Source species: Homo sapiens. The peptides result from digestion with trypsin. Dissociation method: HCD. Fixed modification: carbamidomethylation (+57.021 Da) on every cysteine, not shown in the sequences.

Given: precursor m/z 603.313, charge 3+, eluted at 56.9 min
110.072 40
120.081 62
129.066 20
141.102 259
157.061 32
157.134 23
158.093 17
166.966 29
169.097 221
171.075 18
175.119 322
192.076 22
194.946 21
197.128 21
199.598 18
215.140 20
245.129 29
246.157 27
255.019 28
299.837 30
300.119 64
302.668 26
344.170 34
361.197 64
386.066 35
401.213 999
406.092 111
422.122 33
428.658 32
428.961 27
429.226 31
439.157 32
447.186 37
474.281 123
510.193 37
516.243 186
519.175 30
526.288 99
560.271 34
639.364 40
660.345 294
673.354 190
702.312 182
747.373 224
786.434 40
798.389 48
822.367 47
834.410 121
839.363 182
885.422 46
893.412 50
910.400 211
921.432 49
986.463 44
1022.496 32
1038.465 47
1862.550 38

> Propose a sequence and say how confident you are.
FPSDLLLTSSSGELWR - very high

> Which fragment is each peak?
175.119 y1, 660.345 y5, 747.373 y6, 673.354 b6, 474.281 y3, 834.410 y7, 526.288 internal PSDLL, 361.197 y2, 300.119 internal PSD, 120.081 imm(F), 921.432 y8, 786.434 b7, 447.186 b4, 560.271 b5, 344.170 y2-NH3, 1022.496 y9, 245.129 b2, 158.093 y1-NH3

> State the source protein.
Cytosolic arginine sensor for mTORC1 subunit 1 (CASTOR1, Q8WTX7), residues 249 to 264.

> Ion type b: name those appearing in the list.
b2, b4, b5, b6 and b7.

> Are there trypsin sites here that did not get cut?
There are none.

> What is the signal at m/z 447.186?
The signal at m/z 447.186 corresponds to b4, namely the first 4 residues (FPSD), charge 1+.